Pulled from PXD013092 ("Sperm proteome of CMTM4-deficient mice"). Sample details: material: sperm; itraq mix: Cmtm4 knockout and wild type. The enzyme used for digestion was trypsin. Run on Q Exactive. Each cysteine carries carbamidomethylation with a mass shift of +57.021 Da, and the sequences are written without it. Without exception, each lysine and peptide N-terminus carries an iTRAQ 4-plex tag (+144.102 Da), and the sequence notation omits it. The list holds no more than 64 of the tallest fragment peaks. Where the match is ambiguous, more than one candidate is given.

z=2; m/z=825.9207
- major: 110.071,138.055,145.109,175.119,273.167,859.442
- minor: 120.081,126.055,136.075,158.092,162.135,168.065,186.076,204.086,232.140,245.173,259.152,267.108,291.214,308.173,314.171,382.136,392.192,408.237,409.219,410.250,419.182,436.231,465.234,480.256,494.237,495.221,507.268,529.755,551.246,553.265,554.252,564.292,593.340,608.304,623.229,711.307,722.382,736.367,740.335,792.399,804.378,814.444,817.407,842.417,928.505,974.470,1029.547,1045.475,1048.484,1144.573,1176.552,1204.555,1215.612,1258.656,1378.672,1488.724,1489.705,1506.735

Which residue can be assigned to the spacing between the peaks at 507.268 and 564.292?
The gap equals 57.024 and corresponds to glycine (G), which has a residue mass of 57.021.

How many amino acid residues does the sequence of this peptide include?
Length: 13 residues.

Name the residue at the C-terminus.
That is arginine (R).

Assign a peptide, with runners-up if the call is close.
QYAGLDHELAFSR - very high, 99%

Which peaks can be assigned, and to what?
mz,ion
110.071,immonium H
120.081,immonium F
136.075,immonium Y
145.109,cleaved tag
158.092,y1-NH3
175.119,y1
245.173,a1
267.108,int(HE)
273.167,b1
314.171,int(ELA)
382.136,int(DHE)
392.192,y3-NH3
408.237,a2
409.219,y3
436.231,b2
465.234,b7^2
480.256,y4
495.221,int(LDHE)
507.268,b3
529.755,b8^2
564.292,b4
593.340,y5
608.304,y11^2
722.382,y6
792.399,b6
817.407,precursor-NH3^2
842.417,y7-NH3
859.442,y7
974.470,y8
1144.573,y10
1215.612,y11
1378.672,y12

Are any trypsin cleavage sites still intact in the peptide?
The peptide contains none.

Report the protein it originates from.
Sigma non-opioid intracellular receptor 1 (Sigmar1, O55242), residues 48 to 60.